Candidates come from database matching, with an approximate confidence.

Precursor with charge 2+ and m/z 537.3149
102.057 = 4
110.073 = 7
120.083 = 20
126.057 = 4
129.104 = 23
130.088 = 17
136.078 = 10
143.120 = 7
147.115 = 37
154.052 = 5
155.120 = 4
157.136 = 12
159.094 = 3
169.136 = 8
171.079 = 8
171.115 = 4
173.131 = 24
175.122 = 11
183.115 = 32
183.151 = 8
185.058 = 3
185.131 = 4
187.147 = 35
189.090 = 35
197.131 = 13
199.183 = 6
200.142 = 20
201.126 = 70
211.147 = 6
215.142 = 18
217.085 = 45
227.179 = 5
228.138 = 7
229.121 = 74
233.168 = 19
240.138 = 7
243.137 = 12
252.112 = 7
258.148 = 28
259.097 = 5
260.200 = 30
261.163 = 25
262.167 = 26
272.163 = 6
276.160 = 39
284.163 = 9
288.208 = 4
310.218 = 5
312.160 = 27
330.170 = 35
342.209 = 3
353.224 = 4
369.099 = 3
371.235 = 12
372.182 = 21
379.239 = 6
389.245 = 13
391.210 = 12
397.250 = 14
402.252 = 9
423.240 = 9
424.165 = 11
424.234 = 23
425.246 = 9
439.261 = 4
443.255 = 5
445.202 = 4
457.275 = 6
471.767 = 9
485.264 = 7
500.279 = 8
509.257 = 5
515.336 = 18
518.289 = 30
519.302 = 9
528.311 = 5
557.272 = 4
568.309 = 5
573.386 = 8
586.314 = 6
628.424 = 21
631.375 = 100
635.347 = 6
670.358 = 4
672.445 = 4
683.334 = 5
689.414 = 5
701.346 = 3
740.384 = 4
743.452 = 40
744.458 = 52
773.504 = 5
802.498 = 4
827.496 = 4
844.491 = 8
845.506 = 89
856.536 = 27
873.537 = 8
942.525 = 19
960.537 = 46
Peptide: LDTILEELK - secure, 99%
Molecular formula: C48H84N10O17
Error: +12.7 ppm
Bond coverage: 8 of 8
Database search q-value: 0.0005
Organism: Carnobacterium maltaromaticum
Precursor neutral mass: 1072.615 Da
Order taken from the database: none
Ions assigned: 102.057 imm(E), 129.104 y1-H2O, 130.088 y1-NH3, 147.115 y1, 187.147 int TI-CO, 189.090 int DT-CO, 197.131 int TI-H2O, 199.183 int IL-CO, 201.126 a2, 215.142 int TI, 217.085 int DT, 227.179 int IL, 229.121 b2, 243.137 int LE, 259.097 int EE, 260.200 y2, 312.160 b3-H2O, 330.170 b3, 371.235 y3-H2O, 372.182 int LEE, 389.245 y3, 425.246 b4-H2O, 443.255 b4, 457.275 int TILE, 471.767 y8-H2O++, 485.264 int ILEE, 500.279 y4-H2O, 518.289 y4, 528.311 parent-H2O++, 631.375 y5, 744.458 y6, 827.496 y7-H2O, 845.506 y7, 942.525 y8-H2O, 960.537 y8
Likely interfering peptide: SLAIVQMAIK (2+, m/z 537.33): 272.163 b3, 689.414 y6, 802.498 y7, 873.537 y8

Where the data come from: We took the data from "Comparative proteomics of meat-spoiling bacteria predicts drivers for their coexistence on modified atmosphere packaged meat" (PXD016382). Sample conditions: material: bacterial cells; medium: meat simulation medium; time: exponential growth phase. The proteins underwent trypsin digestion. The instrument in this experiment was Q Exactive HF-X; ions were fragmented by HCD.